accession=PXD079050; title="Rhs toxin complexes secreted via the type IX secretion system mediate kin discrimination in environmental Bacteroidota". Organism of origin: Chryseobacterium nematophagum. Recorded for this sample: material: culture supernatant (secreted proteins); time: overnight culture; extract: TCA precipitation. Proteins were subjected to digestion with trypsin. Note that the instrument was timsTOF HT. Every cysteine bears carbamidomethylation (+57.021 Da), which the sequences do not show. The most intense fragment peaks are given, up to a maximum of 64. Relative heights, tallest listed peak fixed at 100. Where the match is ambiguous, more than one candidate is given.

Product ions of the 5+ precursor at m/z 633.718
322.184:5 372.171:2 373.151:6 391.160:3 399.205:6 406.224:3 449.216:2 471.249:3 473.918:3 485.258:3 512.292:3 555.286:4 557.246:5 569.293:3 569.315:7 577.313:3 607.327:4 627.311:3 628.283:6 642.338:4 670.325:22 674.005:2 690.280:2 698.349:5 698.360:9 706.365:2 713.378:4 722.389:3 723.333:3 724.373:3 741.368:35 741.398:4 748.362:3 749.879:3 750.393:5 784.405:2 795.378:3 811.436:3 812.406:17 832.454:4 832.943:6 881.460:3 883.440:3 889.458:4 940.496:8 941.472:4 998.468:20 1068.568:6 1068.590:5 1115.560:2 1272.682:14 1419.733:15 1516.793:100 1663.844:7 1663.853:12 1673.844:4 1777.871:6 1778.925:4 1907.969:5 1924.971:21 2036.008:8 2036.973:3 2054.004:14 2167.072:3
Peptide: LAHYANAAADIEFNFPFGFKELEGIHSR (near certain)
PTMs: none
Molecular formula: C147H210N38O41
Share of listed intensity explained: 80%
Backbone bonds with an ion: 21 of 27
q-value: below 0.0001
Protein's organism: Chryseobacterium nematophagum
Fragment assignments:
322.184 5 b3
372.171 2 ?
373.151 6 int. EFN-H2O
391.160 3 int. EFN
399.205 6 y3
406.224 3 y7^2
449.216 2 int. FPFG
471.249 3 ?
473.918 3 y12^3
485.258 3 b4
512.292 3 y4
555.286 4 y14^3
557.246 5 ?
569.293 3 ?
569.315 7 y5
577.313 3 int. PFGFK
607.327 4 ?
627.311 3 ?
628.283 6 ?
642.338 4 y16^3
670.325 22 b6
674.005 2 ?
690.280 2 ?
698.349 5 ?
698.360 9 y6
706.365 2 ?
713.378 4 ?
722.389 3 ?
723.333 3 ?
724.373 3 ?
741.368 35 b7
741.398 4 ?
748.362 3 ?
749.879 3 y13-H2O^2
750.393 5 y13-NH3^2
784.405 2 a8
795.378 3 b8-NH3
811.436 3 y7
812.406 17 b8
832.454 4 ?
832.943 6 ?
881.460 3 ?
883.440 3 b9
889.458 4 y15^2
940.496 8 y8
941.472 4 ?
998.468 20 b10
1068.568 6 ?
1068.590 5 y9
1115.560 2 ?
1272.682 14 y11
1419.733 15 y12
1516.793 100 y13
1663.844 7 ?
1663.853 12 y14
1673.844 4 ?
1777.871 6 y15
1778.925 4 ?
1907.969 5 y16-NH3
1924.971 21 y16
2036.008 8 y17-H2O
2036.973 3 y17-NH3
2054.004 14 y17
2167.072 3 y18